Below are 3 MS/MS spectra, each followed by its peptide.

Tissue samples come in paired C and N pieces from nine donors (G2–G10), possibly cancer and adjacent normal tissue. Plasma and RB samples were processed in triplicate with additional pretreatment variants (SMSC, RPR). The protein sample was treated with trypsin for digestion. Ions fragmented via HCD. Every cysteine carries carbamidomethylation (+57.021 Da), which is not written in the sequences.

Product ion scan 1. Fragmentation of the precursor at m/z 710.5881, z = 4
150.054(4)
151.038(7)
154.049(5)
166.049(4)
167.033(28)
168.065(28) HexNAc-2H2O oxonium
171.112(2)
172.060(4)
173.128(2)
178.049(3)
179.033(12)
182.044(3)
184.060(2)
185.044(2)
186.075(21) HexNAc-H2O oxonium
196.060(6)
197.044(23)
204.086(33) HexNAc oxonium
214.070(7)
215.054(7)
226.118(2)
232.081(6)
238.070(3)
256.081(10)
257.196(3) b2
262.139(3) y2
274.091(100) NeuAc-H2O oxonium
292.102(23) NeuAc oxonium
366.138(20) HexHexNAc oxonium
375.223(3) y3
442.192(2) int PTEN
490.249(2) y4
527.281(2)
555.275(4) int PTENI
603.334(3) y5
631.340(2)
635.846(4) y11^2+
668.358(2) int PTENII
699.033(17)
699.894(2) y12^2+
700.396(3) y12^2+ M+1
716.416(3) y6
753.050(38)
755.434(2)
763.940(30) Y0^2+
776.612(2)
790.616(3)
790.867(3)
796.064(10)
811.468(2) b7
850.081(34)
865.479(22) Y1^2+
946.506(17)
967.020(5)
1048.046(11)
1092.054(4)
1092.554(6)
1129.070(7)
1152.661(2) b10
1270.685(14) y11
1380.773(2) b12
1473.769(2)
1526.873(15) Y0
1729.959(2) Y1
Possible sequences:
1) KKPT[Glycan:O-HexNAc2Hex2NeuAc2]ENIIIDLDK, probability 0.90
Monoisotopic mass: 2838.3268 Da
Observed mass: 2838.323 Da

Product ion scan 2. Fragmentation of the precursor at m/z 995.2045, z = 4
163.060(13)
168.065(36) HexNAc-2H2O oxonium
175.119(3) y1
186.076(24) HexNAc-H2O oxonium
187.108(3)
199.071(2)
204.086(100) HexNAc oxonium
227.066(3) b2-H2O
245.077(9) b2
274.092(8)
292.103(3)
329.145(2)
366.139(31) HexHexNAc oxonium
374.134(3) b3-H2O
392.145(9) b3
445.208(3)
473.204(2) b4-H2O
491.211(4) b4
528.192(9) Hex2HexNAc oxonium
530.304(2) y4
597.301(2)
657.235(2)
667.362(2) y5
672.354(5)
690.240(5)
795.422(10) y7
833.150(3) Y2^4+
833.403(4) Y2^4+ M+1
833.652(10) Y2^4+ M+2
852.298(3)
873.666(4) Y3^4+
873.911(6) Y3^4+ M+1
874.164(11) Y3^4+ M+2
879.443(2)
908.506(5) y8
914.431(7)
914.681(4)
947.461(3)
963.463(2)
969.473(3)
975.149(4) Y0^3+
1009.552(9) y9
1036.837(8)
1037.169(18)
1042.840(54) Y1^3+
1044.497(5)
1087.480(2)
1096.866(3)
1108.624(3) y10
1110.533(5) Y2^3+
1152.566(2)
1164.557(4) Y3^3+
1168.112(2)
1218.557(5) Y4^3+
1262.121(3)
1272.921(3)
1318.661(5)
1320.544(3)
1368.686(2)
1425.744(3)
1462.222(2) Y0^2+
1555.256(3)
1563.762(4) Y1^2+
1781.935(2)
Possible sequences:
1) EDFVLTAAHCWGSNINVTLGAHNIQR with an N-glycan of about 1054 Da, composition not settled, probability 0.90
Observed mass: 3976.789 Da

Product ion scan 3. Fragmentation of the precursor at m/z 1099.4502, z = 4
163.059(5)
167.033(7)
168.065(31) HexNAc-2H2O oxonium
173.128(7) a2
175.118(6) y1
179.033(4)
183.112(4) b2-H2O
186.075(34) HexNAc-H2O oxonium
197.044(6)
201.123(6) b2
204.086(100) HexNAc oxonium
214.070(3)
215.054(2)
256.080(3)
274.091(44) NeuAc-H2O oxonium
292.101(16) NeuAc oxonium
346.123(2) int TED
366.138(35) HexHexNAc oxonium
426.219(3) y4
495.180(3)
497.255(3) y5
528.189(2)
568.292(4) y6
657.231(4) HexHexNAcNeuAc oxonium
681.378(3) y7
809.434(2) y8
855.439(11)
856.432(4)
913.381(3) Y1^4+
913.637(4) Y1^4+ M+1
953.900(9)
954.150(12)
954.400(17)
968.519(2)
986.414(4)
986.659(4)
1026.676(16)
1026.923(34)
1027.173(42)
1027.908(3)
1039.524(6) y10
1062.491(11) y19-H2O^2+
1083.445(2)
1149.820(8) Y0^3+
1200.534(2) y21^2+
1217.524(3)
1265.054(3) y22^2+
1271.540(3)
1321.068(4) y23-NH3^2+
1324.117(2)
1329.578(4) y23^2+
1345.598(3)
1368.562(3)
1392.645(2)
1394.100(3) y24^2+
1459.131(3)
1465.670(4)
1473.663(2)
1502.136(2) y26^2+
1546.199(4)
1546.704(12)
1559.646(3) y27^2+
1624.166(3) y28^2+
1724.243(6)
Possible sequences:
1) VTEDSEEEEEEEEEREEMAVTEQLAAGGHR and O-linked sugar of composition HexNAc1Hex1NeuAc2 (+947.323 Da), position not fixed by the fragments, probability 0.90
Observed mass: 4393.772 Da